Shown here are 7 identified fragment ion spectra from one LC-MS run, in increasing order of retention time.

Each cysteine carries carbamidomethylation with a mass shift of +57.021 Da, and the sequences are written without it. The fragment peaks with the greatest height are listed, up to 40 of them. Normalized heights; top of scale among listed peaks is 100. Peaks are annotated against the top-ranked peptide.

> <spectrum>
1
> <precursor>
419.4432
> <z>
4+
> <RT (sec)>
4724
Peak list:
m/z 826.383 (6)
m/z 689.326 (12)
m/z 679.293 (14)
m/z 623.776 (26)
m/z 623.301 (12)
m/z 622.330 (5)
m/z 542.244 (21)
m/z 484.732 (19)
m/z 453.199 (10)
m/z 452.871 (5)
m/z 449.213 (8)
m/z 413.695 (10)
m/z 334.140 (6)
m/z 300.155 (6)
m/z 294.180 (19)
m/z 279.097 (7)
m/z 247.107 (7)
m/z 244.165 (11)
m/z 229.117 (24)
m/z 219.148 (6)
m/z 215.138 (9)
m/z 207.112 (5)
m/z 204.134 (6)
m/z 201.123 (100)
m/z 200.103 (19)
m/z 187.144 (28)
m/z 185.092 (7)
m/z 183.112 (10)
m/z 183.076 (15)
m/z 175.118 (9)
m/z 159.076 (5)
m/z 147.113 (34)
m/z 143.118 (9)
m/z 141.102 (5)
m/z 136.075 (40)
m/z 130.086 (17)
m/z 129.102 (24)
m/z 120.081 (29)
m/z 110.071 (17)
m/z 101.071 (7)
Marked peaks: y1 at 147.113 | y2 at 294.180 | y5 at 689.326 | y6 at 826.383 | y6 2+ at 413.695 | y7 2+ at 449.213 | y8 2+ at 484.732 | y9 2+ at 542.244 | y10 2+ at 623.776 | b2 at 229.117 | b3 at 300.155 | y1-H2O at 129.102 | y1-NH3 at 130.086 | y11-NH3 2+ at 679.293 | a2 at 201.123 | AQ internal at 200.103 | YD internal at 279.097 | imm. Q at 101.071 | imm. H at 110.071 | imm. F at 120.081 | imm. Y at 136.075
Proposed sequence: DLAQYDAAHHEEFK isolated at M+1 90%
Monoisotopic mass: 1672.7481 Da

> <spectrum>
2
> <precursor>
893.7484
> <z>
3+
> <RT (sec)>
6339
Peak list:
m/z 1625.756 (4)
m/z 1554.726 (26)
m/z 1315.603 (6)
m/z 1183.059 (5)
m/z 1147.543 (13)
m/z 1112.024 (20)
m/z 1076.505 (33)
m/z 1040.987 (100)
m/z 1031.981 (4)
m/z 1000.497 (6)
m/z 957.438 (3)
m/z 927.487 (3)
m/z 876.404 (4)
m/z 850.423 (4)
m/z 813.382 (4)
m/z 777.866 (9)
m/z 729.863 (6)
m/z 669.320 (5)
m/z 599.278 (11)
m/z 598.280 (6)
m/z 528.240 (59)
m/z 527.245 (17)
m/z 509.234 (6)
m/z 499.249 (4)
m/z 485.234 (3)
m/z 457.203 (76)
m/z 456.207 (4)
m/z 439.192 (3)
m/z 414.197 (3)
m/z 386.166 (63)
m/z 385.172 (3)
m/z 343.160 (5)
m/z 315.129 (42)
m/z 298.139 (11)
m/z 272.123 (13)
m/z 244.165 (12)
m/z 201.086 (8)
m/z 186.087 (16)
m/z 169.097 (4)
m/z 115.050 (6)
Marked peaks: y2 at 244.165 | y9 at 1000.497 | y12 at 1315.603 | y15 at 1554.726 | y15 2+ at 777.866 | y16 at 1625.756 | y16 2+ at 813.382 | y21 2+ at 1040.987 | y22 2+ at 1076.505 | y23 2+ at 1112.024 | y24 2+ at 1147.543 | y25 2+ at 1183.059 | b1 at 115.050 | b2 at 186.087 | b3 at 315.129 | b4 at 386.166 | b5 at 457.203 | b6 at 528.240 | b7 at 599.278 | y21-H2O 2+ at 1031.981 | b5-H2O at 439.192 | AP internal at 169.097 | AE internal at 201.086 | AEA internal at 272.123 | PAE internal at 298.139 | AEAA internal at 343.160 | PAES internal at 385.172 | PAESA internal at 456.207 | PAESAA internal at 527.245
Proposed sequence: (+43.01)-AAEAAAAPAESAAPAAGEEPSKEEGEPK 90%
Monoisotopic mass: 2678.2307 Da | Mass error: -2.8 ppm

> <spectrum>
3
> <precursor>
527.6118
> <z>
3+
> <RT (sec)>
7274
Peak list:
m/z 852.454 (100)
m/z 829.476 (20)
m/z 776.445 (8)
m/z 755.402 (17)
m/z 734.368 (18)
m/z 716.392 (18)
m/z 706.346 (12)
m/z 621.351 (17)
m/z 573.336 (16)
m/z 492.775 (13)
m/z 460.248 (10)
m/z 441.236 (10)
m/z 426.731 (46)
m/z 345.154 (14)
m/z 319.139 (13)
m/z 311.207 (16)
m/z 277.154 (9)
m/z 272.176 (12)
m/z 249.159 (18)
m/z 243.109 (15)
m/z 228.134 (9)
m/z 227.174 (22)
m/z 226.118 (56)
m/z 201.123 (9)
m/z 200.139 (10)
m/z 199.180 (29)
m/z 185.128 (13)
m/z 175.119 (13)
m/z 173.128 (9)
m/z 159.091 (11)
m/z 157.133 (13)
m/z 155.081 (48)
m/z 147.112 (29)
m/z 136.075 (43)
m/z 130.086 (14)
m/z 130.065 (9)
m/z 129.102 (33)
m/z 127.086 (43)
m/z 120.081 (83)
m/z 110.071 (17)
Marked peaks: y1 at 147.112 | y7 at 755.402 | y8 at 852.454 | y8 2+ at 426.731 | b2 at 155.081 | b3 at 226.118 | y1-H2O at 129.102 | y1-NH3 at 130.086 | a2 at 127.086 | AL-CO internal at 157.133 | AL internal at 185.128 | ANG internal at 243.109 | NGF internal at 319.139 | imm. H at 110.071 | imm. F at 120.081
Proposed sequence: GPALANGFPSAHEALK isolated at M+1 90%
Monoisotopic mass: 1578.8154 Da

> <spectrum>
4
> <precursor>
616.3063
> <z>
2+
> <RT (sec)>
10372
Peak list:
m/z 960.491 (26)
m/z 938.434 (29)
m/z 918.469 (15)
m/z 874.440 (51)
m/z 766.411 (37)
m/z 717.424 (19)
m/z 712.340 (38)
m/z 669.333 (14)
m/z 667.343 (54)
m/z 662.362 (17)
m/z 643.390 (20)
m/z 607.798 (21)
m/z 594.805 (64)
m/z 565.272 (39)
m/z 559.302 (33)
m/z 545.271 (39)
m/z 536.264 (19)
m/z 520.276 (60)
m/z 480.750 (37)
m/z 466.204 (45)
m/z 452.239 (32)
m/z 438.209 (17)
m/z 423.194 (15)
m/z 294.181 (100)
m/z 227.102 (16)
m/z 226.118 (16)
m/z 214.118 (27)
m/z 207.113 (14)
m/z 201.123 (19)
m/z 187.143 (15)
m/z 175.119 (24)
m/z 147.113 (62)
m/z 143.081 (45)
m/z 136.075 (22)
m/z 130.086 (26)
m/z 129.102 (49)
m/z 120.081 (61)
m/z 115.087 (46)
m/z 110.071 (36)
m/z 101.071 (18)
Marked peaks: y1 at 147.113 | y2 at 294.181 | y4 at 520.276 | y5 at 667.343 | y6 at 766.411 | y7 2+ at 452.239 | y8 at 960.491 | y8 2+ at 480.750 | y9 2+ at 545.271 | b1 at 143.081 | b4 at 466.204 | b5 at 565.272 | b6 at 712.340 | b8 at 938.434 | y1-H2O at 129.102 | y1-NH3 at 130.086 | y9-H2O 2+ at 536.264 | a1 at 115.087 | a4 at 438.209 | prec-NH3 2+ at 607.798 | PE internal at 227.102 | imm. H at 110.071 | imm. F at 120.081
Proposed sequence: (+43.01)-VEGHVFPEFK 99%
Monoisotopic mass: 1230.6033 Da | Mass error: -4.3 ppm

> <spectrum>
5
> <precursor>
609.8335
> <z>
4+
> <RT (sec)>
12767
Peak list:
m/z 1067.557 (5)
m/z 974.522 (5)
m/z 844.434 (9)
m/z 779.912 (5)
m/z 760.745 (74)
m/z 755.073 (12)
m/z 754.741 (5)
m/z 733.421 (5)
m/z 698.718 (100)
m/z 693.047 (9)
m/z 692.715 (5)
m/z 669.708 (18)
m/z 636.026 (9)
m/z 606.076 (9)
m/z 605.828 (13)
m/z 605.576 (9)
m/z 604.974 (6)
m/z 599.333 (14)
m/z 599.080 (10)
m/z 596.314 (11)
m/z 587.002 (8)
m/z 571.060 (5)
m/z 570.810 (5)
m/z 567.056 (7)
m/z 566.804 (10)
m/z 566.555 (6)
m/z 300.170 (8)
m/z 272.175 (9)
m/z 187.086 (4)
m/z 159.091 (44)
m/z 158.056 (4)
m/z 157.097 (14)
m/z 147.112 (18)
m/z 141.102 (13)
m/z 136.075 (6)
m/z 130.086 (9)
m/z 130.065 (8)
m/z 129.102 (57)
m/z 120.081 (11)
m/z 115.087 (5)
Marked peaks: y1 at 147.112 | y13 2+ at 733.421 | y15 3+ at 587.002 | y16 3+ at 636.026 | y17 3+ at 669.708 | y18 3+ at 698.718 | y19 3+ at 760.745 | y19 4+ at 570.810 | b1 at 157.097 | y1-NH3 at 130.086 | a1 at 129.102 | prec-NH3 4+ at 605.576 | imm. F at 120.081 | imm. W at 159.091 | y19 4+ M+1 at 571.060 | prec-NH3 4+ M+1 at 605.828 | prec-NH3 4+ M+2 at 606.076
Proposed sequence: (+43.01)-LWSTFHRPELVRPALENSLK 90%
Monoisotopic mass: 2435.3074 Da | Mass error: -1.0 ppm

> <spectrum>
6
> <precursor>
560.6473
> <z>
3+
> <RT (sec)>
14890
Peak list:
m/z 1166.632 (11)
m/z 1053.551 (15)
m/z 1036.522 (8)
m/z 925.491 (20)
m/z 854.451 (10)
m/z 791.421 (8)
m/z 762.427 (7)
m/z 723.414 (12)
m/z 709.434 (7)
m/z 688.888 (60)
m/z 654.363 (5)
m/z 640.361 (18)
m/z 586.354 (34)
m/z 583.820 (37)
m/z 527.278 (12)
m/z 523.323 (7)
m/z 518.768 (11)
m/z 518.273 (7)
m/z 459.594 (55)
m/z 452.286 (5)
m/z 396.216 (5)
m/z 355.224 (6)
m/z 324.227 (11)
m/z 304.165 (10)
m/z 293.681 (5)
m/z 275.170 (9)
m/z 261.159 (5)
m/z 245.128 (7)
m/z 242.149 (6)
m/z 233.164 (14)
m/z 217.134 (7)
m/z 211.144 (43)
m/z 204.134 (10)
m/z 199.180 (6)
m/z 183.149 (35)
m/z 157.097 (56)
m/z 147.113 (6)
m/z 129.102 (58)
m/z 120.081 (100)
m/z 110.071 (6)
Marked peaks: y1 at 147.113 | y2 at 204.134 | y3 at 275.170 | y6 at 586.354 | y6 2+ at 293.681 | y7 at 723.414 | y8 at 854.451 | y9 at 925.491 | y10 at 1053.551 | y10 2+ at 527.278 | y11 at 1166.632 | y11 2+ at 583.820 | y12 2+ at 640.361 | y13 2+ at 688.888 | y13 3+ at 459.594 | y14 2+ at 762.427 | b1 at 157.097 | b2 at 304.165 | y10-NH3 at 1036.522 | y10-H2O 2+ at 518.273 | y10-NH3 2+ at 518.768 | a1 at 129.102 | PL-CO internal at 183.149 | PL internal at 211.144 | FP-CO internal at 217.134 | IQ internal at 242.149 | FP internal at 245.128 | PLI internal at 324.227 | PLIQ internal at 452.286 | PLIQA internal at 523.323 | PLIQAM internal at 654.363 | imm. H at 110.071 | imm. F at 120.081
Proposed sequence: (+43.01)-LFPLIQAMHPTLAGK 99%
Monoisotopic mass: 1678.9229 Da | Mass error: -1.7 ppm

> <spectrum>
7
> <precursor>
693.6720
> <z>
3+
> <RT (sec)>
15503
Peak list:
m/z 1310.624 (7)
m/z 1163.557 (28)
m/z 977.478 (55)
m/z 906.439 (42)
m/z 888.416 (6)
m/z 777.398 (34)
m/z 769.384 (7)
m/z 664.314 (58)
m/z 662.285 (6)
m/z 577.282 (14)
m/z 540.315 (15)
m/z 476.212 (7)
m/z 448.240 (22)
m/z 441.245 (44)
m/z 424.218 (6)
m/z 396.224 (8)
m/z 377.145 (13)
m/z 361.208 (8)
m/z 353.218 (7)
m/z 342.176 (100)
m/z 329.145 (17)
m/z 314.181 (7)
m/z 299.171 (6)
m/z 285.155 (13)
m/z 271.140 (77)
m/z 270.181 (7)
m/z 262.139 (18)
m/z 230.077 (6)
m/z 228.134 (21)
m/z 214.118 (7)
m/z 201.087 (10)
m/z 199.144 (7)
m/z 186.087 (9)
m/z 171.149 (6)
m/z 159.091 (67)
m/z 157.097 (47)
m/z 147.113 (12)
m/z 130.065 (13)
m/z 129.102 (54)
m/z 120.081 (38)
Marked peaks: y1 at 147.113 | y2 at 262.139 | y3 at 361.208 | y4 at 448.240 | y5 at 577.282 | y6 at 664.314 | y7 at 777.398 | y8 at 906.439 | y9 at 977.478 | y10 at 1163.557 | y11 at 1310.624 | b1 at 157.097 | b2 at 271.140 | b3 at 342.176 | b4 at 441.245 | b5 at 540.315 | b7 at 769.384 | b4-NH3 at 424.218 | a1 at 129.102 | a3 at 314.181 | VV-CO internal at 171.149 | NA internal at 186.087 | VV internal at 199.144 | AE internal at 201.087 | VN internal at 214.118 | ND internal at 230.077 | AVV internal at 270.181 | NAV internal at 285.155 | VND internal at 329.145 | NDF internal at 377.145 | VNDF internal at 476.212 | imm. F at 120.081 | imm. W at 159.091
Proposed sequence: (+43.01)-LNAVVNDFWAEISESVDK 99%
Monoisotopic mass: 2077.9956 Da | Mass error: -0.7 ppm

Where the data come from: The sample is from Homo sapiens. Sample conditions: material: cell line; strain: 59M. Protein digestion was performed with trypsin. Fragmentation | HCD.